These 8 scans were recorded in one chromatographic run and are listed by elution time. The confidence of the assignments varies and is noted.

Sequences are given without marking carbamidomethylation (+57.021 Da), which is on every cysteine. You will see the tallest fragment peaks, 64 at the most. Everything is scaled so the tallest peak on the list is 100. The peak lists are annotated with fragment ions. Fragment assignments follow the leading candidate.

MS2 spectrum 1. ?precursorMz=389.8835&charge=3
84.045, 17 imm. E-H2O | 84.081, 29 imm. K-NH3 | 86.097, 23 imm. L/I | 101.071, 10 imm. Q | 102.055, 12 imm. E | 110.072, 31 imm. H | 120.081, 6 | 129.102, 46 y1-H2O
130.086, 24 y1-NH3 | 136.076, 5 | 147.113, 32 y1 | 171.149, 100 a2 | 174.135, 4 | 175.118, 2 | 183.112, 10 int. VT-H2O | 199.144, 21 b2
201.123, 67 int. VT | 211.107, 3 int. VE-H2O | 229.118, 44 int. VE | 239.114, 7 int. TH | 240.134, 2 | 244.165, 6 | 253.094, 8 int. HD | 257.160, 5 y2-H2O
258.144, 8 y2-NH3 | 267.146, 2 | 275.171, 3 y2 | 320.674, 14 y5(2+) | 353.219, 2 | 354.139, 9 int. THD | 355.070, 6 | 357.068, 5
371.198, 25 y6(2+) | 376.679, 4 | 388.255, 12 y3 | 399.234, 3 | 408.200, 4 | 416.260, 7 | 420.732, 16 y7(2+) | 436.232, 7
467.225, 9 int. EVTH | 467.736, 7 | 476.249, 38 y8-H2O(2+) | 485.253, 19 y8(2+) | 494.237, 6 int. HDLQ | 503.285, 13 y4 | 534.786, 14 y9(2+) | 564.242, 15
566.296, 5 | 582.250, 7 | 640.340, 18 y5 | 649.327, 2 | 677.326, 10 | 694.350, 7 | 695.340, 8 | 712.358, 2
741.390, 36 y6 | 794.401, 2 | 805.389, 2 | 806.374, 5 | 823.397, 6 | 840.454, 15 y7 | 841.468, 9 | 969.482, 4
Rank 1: VVEVTHDLQK - very high, 99%
Calculated monoisotopic mass: 1166.6295 Da | Protein: Serpin H1 (SERPINH1, P50454) | Protein positions: 310-319 | Organism: Homo sapiens

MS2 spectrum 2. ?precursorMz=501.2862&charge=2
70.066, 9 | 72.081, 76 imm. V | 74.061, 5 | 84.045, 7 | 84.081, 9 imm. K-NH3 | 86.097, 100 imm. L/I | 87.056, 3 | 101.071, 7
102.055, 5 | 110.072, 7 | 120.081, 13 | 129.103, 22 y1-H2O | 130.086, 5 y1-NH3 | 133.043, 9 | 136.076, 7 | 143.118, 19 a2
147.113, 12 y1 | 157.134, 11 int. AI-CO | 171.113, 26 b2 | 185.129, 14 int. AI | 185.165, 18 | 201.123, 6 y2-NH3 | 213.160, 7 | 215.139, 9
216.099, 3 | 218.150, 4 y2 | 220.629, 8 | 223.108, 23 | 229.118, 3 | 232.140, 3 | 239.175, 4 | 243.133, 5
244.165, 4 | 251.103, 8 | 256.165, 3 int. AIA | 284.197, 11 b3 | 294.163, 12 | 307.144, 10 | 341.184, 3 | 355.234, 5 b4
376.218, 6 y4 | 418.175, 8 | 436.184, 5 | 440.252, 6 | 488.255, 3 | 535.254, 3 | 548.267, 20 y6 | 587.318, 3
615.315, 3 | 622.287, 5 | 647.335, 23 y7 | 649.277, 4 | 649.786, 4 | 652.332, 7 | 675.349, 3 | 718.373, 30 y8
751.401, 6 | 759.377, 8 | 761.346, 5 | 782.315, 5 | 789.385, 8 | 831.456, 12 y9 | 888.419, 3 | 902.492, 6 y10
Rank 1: VAIAVGDSAAK - very high, 99%
Calculated monoisotopic mass: 1000.5553 Da | Protein: Cell surface hyaluronidase CEMIP2 (CEMIP2, Q9UHN6) | Protein positions: 310-320 | Organism: Homo sapiens

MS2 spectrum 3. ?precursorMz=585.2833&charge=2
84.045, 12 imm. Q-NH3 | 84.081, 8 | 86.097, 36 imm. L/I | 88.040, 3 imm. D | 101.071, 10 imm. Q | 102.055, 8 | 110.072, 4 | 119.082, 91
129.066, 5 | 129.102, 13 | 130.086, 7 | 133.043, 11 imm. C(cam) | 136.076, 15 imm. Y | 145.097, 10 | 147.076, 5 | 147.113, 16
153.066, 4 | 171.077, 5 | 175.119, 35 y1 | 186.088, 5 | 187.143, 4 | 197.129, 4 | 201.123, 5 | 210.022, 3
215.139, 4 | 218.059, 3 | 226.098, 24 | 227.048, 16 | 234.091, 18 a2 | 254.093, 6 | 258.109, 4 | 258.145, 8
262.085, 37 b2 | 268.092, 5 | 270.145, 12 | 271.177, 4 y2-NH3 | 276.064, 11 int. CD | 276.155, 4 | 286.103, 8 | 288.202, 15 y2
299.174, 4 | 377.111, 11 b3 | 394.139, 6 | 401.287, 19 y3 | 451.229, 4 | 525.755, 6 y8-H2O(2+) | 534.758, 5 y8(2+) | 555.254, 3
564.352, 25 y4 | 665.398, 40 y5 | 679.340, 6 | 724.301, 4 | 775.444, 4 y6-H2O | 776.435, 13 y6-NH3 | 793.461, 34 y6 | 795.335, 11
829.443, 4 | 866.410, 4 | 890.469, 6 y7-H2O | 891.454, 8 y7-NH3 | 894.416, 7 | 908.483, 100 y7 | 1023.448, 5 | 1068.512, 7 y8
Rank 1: TCDQTYLLR - very high, 99%
Calculated monoisotopic mass: 1168.5547 Da | Protein: LanC-like protein 2 (LANCL2, Q9NS86) | Protein positions: 120-128 | Organism: Homo sapiens

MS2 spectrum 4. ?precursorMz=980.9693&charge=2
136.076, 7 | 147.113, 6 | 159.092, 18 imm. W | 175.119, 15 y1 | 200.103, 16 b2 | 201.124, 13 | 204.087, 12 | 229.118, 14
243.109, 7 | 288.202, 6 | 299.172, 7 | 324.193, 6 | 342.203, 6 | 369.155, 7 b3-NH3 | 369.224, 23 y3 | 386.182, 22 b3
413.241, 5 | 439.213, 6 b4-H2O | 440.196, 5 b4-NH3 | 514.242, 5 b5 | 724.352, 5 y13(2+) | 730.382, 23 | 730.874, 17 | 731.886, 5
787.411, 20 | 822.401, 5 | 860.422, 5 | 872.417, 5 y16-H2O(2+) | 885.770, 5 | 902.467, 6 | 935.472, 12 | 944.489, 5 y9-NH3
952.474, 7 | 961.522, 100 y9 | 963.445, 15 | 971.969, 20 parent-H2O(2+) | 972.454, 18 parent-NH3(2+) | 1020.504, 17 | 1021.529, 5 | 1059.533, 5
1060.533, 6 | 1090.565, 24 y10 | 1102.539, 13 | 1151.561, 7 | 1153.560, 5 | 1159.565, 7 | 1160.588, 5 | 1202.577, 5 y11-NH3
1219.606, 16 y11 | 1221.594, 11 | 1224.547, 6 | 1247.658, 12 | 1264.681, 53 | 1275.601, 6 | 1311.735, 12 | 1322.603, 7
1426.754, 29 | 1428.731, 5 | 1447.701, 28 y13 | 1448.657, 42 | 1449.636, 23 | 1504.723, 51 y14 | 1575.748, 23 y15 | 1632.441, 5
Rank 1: QAWAGPMEEPPQAQAPPR - very high, 99%
Calculated monoisotopic mass: 1959.9261 Da | Protein: Drebrin (DBN1, Q16643) | Protein positions: 395-412 | Organism: Homo sapiens

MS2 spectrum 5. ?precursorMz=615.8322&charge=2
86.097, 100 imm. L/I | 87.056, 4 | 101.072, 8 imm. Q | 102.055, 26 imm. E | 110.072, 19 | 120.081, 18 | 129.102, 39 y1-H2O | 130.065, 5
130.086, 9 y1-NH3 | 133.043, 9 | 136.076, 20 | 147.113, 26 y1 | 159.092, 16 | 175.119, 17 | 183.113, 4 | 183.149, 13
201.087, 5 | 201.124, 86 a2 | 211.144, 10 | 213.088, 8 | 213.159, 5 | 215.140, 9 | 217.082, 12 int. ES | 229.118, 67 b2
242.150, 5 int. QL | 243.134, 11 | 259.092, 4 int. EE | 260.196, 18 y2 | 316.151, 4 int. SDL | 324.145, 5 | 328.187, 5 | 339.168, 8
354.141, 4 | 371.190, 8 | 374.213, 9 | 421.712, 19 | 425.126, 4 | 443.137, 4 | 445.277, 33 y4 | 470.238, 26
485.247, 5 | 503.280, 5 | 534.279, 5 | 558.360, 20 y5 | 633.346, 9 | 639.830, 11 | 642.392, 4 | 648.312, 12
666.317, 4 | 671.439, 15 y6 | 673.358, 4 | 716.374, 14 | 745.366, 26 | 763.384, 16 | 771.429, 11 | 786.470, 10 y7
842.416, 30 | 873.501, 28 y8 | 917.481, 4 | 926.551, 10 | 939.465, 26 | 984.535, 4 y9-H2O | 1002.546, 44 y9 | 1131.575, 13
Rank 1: VEESDLLGQLK - very high, 99%
Calculated monoisotopic mass: 1229.6503 Da | Protein: Gamma-tubulin complex component 4 (TUBGCP4, Q9UGJ1) | Protein positions: 345-355 | Organism: Homo sapiens
Likely also present: PLWHVFKPPPALECR (3+, m/z 616.33): 175.12 [y1] | 211.14 [b2] | 534.28 [b4] | 633.35 [b5] | 648.31 [y5] | 745.37 [y6] | 842.42 [y7] | 939.47 [y8]

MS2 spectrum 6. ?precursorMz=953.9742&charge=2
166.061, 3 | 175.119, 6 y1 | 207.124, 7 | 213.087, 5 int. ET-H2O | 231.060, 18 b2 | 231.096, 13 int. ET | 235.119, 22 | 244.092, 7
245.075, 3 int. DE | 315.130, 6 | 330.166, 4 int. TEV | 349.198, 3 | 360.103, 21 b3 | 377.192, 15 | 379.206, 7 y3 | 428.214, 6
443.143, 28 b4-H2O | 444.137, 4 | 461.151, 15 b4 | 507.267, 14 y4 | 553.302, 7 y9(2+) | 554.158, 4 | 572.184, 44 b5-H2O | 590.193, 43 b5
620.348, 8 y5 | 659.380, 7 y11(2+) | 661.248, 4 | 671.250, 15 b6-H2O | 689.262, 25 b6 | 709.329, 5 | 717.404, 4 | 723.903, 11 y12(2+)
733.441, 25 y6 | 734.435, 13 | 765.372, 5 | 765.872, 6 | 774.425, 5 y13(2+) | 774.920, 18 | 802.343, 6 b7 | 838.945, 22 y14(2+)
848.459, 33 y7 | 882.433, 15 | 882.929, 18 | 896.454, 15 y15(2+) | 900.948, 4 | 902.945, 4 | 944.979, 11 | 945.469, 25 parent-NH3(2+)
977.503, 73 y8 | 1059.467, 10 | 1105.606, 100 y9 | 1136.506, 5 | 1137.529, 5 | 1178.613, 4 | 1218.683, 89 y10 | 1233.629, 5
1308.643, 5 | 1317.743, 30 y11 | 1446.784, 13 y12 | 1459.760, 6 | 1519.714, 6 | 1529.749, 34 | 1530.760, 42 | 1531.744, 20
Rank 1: DDETEVLKEDIIQGFR - very high, 99%
Calculated monoisotopic mass: 1905.9320 Da | Protein: X-ray repair cross-complementing protein 5 (XRCC5, P13010) | Protein positions: 300-315 | Organism: Homo sapiens

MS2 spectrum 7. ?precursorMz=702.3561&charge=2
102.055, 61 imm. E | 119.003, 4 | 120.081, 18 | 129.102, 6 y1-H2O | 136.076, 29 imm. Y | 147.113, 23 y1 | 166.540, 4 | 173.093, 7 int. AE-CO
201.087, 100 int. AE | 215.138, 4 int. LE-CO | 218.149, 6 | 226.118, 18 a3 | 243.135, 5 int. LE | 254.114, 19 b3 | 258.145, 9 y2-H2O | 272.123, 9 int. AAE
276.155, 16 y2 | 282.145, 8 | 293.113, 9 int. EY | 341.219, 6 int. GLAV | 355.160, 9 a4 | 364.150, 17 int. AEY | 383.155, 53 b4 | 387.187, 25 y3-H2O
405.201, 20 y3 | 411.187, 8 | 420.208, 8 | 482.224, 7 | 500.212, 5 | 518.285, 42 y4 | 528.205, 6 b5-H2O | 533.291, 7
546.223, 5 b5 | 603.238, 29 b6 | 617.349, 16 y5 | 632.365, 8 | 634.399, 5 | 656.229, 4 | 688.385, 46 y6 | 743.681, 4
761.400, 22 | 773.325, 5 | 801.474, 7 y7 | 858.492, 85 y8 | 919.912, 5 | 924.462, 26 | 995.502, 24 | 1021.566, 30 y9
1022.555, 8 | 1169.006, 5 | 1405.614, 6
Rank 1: [Gln->pyro-Glu]-QAAEYGLAVLEEK - very high, 99%
Calculated monoisotopic mass: 1402.6980 Da | Protein: Protein bicaudal D homolog 2 (BICD2, Q8TD16) | Protein positions: 42-54 | Organism: Homo sapiens

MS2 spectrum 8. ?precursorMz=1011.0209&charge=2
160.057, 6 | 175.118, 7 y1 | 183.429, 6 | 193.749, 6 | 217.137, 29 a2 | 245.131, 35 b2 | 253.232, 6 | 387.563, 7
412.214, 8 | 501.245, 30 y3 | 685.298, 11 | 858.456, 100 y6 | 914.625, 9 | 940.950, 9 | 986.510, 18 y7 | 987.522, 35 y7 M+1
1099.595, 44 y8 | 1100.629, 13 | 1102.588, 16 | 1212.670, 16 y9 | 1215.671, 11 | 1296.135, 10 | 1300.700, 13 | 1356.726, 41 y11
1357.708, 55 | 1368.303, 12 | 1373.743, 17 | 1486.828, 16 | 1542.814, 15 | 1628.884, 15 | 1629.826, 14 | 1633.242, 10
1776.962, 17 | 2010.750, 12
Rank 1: MLFSGQGSLLQPFIYYR with an M+1 precursor - low, 45% or MLFSGQ[Deamidated]GSLLQPFIYYR - low, 45%
A deamidated peptide is hard to tell from a heavier isotope of the unmodified one.
Protein: Transmembrane protein 33 (TMEM33, P57088) | Protein positions: 174-190 | Organism: Homo sapiens

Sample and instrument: The sample was sourced from Homo sapiens. Sample details: run type: fraction series; strain: Hep3B; material: cells; health: hepatocellular carcinoma; method: Q Exactive, data-dependent LC-MS/MS; fraction: fraction 24. Ion dissociation was performed by HCD.